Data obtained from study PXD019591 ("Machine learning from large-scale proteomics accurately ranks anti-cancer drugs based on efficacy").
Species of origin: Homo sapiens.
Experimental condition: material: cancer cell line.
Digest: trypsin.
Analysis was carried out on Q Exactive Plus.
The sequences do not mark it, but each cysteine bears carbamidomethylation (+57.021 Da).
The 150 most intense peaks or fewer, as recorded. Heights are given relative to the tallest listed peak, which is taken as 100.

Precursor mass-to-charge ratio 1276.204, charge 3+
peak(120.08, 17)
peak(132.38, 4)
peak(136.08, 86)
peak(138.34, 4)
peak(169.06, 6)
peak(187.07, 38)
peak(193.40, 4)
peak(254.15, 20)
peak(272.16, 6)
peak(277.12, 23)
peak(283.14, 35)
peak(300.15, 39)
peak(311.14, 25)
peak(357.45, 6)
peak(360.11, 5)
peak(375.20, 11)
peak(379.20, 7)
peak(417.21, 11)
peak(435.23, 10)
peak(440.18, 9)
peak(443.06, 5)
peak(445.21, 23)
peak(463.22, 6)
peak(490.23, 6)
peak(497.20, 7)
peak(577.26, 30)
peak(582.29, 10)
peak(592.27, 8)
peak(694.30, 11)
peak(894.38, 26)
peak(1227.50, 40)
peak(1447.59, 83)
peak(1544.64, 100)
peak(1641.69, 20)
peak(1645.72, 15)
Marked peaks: 375.20 is y3, 490.23 is y4, 577.26 is y5, 894.38 is y8, 1227.50 is y11, 1447.59 is y13, 1645.72 is y15, 1544.64 is y28 2+, 187.07 is b2, 300.15 is b3, 463.22 is b4, 169.06 is b2-H2O, 445.21 is b4-H2O, 592.27 is b5-H2O, 272.16 is a3, 435.23 is a4, 277.12 is int. FE, 283.14 is int. YF-CO, 311.14 is int. YF, 440.18 is int. YFE, 120.08 is imm F, 136.08 is imm Y
Candidates:
- EGIYFEPDCSSEDMDHGVLVVGYGFESTESDNNK	90%
PTMs: only the fixed ones
Calculated mass: 3825.5934 Da
Intensity explained: 85%
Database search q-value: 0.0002
Source protein: Procathepsin L (CTSL, P07711)